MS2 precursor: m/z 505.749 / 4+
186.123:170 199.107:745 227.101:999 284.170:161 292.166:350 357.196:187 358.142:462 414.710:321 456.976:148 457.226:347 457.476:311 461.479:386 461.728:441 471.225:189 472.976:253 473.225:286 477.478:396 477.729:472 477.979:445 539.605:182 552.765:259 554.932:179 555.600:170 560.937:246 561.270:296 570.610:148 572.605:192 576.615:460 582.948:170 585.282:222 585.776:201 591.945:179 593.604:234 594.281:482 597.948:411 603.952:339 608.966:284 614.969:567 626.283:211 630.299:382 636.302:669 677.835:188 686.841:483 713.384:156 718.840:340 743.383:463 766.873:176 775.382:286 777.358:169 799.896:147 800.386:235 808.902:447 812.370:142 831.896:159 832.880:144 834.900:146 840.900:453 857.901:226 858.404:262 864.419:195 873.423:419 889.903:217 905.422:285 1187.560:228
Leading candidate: LPEMLK[+57.0215]M[+15.9949]FEDRLC[+57.0215]HK
Probability: 90%
Formula: C87H142N24O25S3
Theoretical neutral mass: 2018.9740 Da
Matched intensity: 46%
Cleavages seen: 10 of 14
Precursor neutral mass: 2018.967 Da
Fragment ions:
186.123 170 unassigned
199.107 745 unassigned
227.101 999 unassigned
284.170 161 y2
292.166 350 unassigned
357.196 187 y5^2
358.142 462 int PEM
414.710 321 y6^2
456.976 148 unassigned
457.226 347 unassigned
457.476 311 unassigned
461.479 386 unassigned
461.728 441 unassigned
471.225 189 b4
472.976 253 unassigned
473.225 286 unassigned
477.478 396 y14^4
477.729 472 y14^4 iso1
477.979 445 y14^4 iso2
539.605 182 unassigned
552.765 259 y8^2
554.932 179 unassigned
555.600 170 unassigned
560.937 246 y12^3
561.270 296 y12^3 iso1
570.610 148 unassigned
572.605 192 unassigned
576.615 460 unassigned
582.948 170 unassigned
585.282 222 unassigned
585.776 201 unassigned
591.945 179 unassigned
593.604 234 unassigned
594.281 482 y9-CH4SO^2
597.948 411 unassigned
603.952 339 y13^3
608.966 284 unassigned
614.969 567 unassigned
626.283 211 y9^2
630.299 382 unassigned
636.302 669 y14^3
677.835 188 unassigned
686.841 483 y10-CH4SO^2
713.384 156 y5
718.840 340 y10^2
743.383 463 y11-CH4SO^2
766.873 176 y11-NH3^2
775.382 286 y11^2
777.358 169 unassigned
799.896 147 unassigned
800.386 235 unassigned
808.902 447 y12-CH4SO^2
812.370 142 unassigned
831.896 159 y12-H2O^2
832.880 144 unassigned
834.900 146 unassigned
840.900 453 y12^2
857.901 226 unassigned
858.404 262 unassigned
864.419 195 unassigned
873.423 419 y13-CH4SO^2
889.903 217 unassigned
905.422 285 y13^2
1187.560 228 y9-CH4SO

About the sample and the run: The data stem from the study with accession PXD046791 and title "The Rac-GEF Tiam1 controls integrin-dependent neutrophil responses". This sample is of Mus musculus origin. GST-Rac1-G15A pull-down on glutathione beads from fMLP-treated neutrophils; short SDS-PAGE, in-gel trypsin digestion, high-pH reversed-phase fractionation into four fractions (Oasis HLB tips); nanoLC-MS/MS on Orbitrap with FAIMS-Pro. Recorded for this sample: material: neutrophils; treatment: fMLP; bait GST-Rac1-G15A; extract: GST-Rac1-G15A pull-down, high-pH reversed-phase fractions. The sample was digested using trypsin. The mass spectrometer used was Orbitrap Fusion Lumos, with HCD as the fragmentation method.